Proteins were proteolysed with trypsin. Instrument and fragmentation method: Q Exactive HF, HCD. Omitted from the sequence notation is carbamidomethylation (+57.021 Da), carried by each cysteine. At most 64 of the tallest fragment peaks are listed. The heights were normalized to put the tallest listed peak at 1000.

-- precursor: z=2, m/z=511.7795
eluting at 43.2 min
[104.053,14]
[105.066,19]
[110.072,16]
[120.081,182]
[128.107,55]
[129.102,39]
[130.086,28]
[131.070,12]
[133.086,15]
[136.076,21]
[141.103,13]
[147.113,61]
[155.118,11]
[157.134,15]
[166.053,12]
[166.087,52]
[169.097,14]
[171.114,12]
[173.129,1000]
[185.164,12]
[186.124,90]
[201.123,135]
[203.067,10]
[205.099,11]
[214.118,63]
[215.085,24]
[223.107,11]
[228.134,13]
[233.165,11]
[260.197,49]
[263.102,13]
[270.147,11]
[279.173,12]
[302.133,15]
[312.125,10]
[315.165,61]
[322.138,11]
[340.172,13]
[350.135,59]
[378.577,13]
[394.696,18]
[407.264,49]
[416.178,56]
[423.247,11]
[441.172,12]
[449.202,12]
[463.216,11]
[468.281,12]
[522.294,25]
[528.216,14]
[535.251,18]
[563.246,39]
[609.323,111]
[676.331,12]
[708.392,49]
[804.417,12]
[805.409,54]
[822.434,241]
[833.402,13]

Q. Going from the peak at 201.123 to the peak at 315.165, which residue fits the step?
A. With a residue mass of 114.043, asparagine (N) matches the gap of 114.042.

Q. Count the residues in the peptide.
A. Number of residues: 9.

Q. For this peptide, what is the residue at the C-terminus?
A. That is lysine (K).

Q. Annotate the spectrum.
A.
147.113  y_1 +K
260.197  y_2 +I
407.264  y_3 +F
522.294  y_4 +D
609.323  y_5 +S
708.392  y_6 +V
822.434  y_7 +N
201.123  b_2 +SI
315.165  b_3 +N
129.102  y_1-H2O
130.086  y_1-NH3
804.417  y_7-H2O
805.409  y_7-NH3
173.129  a_2
186.124  internal NV-CO
203.067  internal SD
214.118  internal NV
228.134  internal IN
263.102  internal DF
302.133  internal VSD
350.135  internal SDF
416.178  internal NVSD
449.202  internal VSDF
463.216  internal SDFI
120.081  imm F

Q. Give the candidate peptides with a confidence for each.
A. {"SINVSDFIK": "99%"}

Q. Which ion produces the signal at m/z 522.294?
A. At m/z 522.294: y_4, corresponding to the last 4 residues (DFIK), charge 1+.

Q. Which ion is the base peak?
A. The ion observed at m/z 173.129 is a_2. It represents the first 2 residues (SI), charge 1+, minus CO.